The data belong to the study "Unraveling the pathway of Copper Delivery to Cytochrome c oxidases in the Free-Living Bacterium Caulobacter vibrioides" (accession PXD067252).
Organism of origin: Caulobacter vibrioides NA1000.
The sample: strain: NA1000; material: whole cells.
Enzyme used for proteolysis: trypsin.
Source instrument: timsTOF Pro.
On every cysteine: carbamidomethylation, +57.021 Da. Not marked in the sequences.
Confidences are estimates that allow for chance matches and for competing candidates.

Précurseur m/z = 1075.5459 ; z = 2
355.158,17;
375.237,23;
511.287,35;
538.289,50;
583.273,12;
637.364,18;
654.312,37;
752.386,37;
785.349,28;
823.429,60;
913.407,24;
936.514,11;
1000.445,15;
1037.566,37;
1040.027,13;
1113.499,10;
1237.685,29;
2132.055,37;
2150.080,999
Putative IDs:
1. APADAIDMQSLTLADVYVTR | firm, 99%
Mass error: +2.2 ppm; Backbone bonds with an ion: 13 of 19; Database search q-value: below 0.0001; From protein: ABC transporter, periplasmic component (CCNA_02275, A0A0H3C9E9); Measured neutral mass: 2149.077 Da
Assigned peaks:
precursor: 2150.080
y7: 823.429
y4: 538.289
b7: 654.312
y6: 752.386
y9: 1037.566
y11: 1237.685
b8: 785.349
b9: 913.407
y3: 375.237
y5: 637.364
b4: 355.158
b10: 1000.445
y19++: 1040.027
internal PADAID: 583.273
y8: 936.514